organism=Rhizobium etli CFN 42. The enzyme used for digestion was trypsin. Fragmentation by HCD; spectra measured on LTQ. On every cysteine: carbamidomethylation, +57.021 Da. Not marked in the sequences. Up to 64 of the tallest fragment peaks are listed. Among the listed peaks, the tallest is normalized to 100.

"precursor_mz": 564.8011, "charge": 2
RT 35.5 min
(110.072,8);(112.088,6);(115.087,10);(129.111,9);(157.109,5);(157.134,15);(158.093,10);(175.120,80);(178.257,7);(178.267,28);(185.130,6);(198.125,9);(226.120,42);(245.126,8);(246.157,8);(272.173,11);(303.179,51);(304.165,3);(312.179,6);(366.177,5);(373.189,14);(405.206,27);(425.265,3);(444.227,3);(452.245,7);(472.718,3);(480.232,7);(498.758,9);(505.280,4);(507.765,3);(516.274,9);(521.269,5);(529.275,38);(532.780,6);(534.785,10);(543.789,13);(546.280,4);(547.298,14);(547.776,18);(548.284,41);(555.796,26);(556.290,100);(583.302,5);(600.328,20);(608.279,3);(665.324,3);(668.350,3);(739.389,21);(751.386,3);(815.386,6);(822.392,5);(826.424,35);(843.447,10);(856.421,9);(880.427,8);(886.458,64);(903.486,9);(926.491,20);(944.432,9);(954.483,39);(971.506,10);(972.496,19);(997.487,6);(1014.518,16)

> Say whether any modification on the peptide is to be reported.
Nope.

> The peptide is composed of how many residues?
Number of residues: 10.

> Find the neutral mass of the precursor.
The calculation (m/z − 1.00728) × 2 returns 1127.588 Da.

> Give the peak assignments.
175.12: y1 | 246.16: y2 | 303.18: y3 | 529.28: y5 | 903.49: y8 | 452.25: y8²⁺ | 516.27: y9²⁺ | 226.12: b2 | 373.19: b3 | 444.23: b4 | 600.33: b5 | 826.42: b7 | 954.48: b9 | 157.11: y1-H2O | 158.09: y1-NH3 | 668.35: y6-NH3 | 739.39: y7-NH3 | 886.46: y8-NH3 | 1014.52: y9-NH3 | 507.77: y9-NH3²⁺ | 583.30: b5-NH3 | 405.21: b7-NH3²⁺ | 198.13: a2 | 926.49: a9 | 555.80: parent-H2O²⁺ | 556.29: parent-NH3²⁺ | 112.09: R-NH3 immonium

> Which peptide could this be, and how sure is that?
PQFARPEGAR (0.99)

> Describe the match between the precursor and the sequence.
A theoretical m/z of 564.7991 puts the error at +3.6 ppm.

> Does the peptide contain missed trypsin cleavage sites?
None present.

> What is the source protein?
Outer membrane protein, OmpA family (RHE_CH02417, Q2K7J1), residues 445 to 454.

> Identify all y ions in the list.
y1, y2, y3, y5, y8 and y9.